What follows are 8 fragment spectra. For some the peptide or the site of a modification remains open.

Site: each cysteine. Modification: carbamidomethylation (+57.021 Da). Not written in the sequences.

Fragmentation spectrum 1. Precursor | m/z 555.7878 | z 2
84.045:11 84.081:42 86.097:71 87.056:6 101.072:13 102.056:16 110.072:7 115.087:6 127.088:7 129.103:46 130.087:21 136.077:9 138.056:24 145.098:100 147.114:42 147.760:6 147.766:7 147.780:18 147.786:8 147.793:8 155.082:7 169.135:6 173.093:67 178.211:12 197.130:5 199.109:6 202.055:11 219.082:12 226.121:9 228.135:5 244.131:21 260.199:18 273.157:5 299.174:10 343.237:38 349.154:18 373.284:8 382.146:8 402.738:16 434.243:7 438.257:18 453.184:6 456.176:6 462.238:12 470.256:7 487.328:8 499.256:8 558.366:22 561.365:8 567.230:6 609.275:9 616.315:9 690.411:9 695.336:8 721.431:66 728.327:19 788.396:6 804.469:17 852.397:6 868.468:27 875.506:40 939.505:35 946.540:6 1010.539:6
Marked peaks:
ion	m/z
y1+	147.114
y2+	260.199
y3+	373.284
y4+	487.328
b2+	244.131
y1-H2O+	129.103
y1-NH3+	130.087
b2-H2O+	226.121
imm K-NH3	84.081
imm L/I	86.097
imm N	87.056
First choice: KN[+0.9840]S[+79.9663]VNNILK (80%); or KNS[+79.9663]VNNILK selected as M+1 (15%)
The extra dalton could be deamidation or an isotope peak.

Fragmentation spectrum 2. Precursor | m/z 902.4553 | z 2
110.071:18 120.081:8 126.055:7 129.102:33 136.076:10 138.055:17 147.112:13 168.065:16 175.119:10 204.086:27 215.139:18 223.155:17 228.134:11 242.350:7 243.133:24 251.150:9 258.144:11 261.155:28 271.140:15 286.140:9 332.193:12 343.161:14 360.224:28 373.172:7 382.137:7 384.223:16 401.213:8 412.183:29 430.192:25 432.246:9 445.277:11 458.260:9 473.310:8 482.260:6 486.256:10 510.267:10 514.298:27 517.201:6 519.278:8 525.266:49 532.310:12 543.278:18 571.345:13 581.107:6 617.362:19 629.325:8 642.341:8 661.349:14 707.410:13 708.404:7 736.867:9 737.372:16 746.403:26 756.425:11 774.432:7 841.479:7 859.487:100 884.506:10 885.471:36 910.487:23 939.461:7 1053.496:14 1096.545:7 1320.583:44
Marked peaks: nothing assigned
First choice: no peptide assigned

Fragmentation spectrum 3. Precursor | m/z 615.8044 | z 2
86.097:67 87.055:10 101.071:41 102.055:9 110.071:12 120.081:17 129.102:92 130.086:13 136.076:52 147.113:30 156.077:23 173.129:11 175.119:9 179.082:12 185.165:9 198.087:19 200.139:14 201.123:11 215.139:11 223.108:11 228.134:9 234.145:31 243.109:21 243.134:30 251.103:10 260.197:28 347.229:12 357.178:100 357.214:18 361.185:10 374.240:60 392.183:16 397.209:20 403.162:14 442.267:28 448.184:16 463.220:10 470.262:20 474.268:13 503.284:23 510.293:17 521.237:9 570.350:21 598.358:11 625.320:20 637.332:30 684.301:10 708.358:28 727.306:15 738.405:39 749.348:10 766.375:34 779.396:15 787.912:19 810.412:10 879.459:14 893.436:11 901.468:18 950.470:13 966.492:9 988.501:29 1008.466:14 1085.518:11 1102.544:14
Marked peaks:
ion	m/z
y1+	147.113
y2+	234.145
y3+	397.209
y9+	1102.544
y1-H2O+	129.102
y1-NH3+	130.086
y9-NH3+	1085.518
a1+	101.071
imm L/I	86.097
imm Y	136.076
First choice: QIVT[+79.9663]PSKYSK (80%); or QIVTPS[+79.9663]KYSK (5%)
These differ only in where the modification sits.

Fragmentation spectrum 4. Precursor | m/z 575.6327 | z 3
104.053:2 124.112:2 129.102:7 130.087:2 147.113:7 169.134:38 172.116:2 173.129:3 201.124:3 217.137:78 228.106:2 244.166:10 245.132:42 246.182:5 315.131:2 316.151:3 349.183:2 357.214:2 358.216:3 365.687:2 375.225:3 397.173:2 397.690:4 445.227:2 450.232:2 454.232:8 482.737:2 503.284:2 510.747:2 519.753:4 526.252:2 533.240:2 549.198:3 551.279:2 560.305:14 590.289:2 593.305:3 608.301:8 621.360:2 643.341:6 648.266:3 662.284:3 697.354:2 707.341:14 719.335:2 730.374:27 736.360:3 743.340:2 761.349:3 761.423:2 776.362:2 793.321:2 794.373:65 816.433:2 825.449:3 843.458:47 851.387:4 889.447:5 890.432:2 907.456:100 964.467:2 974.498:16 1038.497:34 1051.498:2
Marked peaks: nothing assigned
First choice: no confident match

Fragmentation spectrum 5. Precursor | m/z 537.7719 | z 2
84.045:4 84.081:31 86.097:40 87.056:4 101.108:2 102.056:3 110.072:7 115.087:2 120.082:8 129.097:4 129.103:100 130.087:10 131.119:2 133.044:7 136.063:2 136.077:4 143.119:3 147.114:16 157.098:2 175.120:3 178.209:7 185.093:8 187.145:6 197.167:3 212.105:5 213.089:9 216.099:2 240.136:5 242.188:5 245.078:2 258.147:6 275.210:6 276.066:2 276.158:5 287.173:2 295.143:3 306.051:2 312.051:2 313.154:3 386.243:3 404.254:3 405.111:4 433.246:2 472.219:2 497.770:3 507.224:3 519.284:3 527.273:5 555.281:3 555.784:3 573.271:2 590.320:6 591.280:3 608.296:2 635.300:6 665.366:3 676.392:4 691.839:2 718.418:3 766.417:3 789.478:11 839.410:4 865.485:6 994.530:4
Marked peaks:
ion	m/z
y1+	147.114
y2+	276.158
y3+	404.254
y5+	665.366
b2+	242.188
y1-H2O+	129.103
y1-NH3+	130.087
y2-H2O+	258.147
y3-H2O+	386.243
a1+	101.108
imm E-H2O	84.045
imm K-NH3	84.081
imm L/I	86.097
imm N	87.056
imm E	102.056
imm F	120.082
First choice: KIS[+79.9663]FNKEK selected as M+1 (95%); or KIS[+79.9663]FN[+0.9840]KEK (5%)
The extra dalton could be deamidation or an isotope peak.
Calculated monoisotopic mass: 1072.5318 Da

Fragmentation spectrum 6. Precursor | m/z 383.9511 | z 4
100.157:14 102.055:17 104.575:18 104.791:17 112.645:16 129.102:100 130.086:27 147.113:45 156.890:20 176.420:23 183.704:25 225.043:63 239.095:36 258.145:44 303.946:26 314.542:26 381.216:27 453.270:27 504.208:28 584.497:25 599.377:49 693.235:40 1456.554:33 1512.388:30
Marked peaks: nothing assigned
First choice: unknown

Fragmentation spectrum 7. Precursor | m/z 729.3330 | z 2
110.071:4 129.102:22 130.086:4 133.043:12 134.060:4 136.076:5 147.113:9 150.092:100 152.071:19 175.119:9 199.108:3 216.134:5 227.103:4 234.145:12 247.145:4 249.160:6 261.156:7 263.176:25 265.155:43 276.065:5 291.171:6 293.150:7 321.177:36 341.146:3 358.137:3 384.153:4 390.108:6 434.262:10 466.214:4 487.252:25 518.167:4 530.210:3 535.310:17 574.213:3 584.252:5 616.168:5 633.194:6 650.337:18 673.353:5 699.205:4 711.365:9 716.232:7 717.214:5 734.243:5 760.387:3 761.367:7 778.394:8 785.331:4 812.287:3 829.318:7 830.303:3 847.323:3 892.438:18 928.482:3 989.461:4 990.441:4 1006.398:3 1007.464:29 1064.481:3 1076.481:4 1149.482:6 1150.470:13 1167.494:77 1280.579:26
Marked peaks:
ion	m/z
y1+	147.113
y2+	234.145
y3+	321.177
y4+	434.262
y5+	535.310
y8+	892.438
y1-H2O+	129.102
y1-NH3+	130.086
y2-H2O+	216.134
b9-H2O+	1006.398
First choice: ISST[+79.9663]PENNTLSSK (70%); or ISS[+79.9663]TPENNTLSSK (15%); or IS[+79.9663]STPENNTLSSK (10%)
These differ only in where the modification sits.

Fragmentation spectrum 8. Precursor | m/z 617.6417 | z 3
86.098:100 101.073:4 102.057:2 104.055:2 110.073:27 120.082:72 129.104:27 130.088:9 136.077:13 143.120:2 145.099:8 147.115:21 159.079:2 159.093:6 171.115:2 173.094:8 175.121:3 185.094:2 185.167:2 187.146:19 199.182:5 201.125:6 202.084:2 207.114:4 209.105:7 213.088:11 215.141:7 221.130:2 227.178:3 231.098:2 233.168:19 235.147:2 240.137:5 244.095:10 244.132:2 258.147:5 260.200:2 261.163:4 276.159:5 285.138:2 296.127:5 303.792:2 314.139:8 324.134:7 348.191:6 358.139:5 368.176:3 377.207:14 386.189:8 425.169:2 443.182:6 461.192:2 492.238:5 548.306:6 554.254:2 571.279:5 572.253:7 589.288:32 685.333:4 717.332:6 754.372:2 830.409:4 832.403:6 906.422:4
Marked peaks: nothing assigned
First choice: no peptide assigned

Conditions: The biological material was derived from Borreliella burgdorferi.